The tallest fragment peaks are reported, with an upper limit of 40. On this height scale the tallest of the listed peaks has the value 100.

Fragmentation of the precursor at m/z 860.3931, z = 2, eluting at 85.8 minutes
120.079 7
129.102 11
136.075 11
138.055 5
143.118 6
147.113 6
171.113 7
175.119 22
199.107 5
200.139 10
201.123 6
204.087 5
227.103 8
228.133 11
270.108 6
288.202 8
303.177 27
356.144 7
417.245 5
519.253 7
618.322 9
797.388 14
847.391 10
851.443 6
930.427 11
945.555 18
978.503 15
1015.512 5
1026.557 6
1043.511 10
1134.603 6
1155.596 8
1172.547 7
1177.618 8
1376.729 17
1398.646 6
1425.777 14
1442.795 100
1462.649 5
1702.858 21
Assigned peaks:
y1: 175.119
y2: 303.177
y4: 519.253
y5: 618.322
y7: 847.391
y12: 1462.649
b2: 171.113
y8-CH4SO: 930.427
y9-CH4SO: 1043.511
y10-CH4SO: 1172.547
y12-CH4SO: 1398.646
a2: 143.118
Call: AVSPEELM[Oxidation]NDVTDQR, very strong, 99%
Chemical formula: C69H114N20O29S | Calculated mass: 1718.7781 Da | Error: -3.8 ppm | Backbone bonds with an ion: 7 of 14 | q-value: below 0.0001 | Observed mass: 1718.772 Da | Residues whose order the peaks leave open: A1-V2, P4-M8, N9-D10, T12-D13

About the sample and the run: Taxon: Schistosoma mansoni. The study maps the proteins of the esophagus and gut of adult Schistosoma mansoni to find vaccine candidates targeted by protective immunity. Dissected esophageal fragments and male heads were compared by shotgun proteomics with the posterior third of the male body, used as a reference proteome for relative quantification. Digestion protease: trypsin.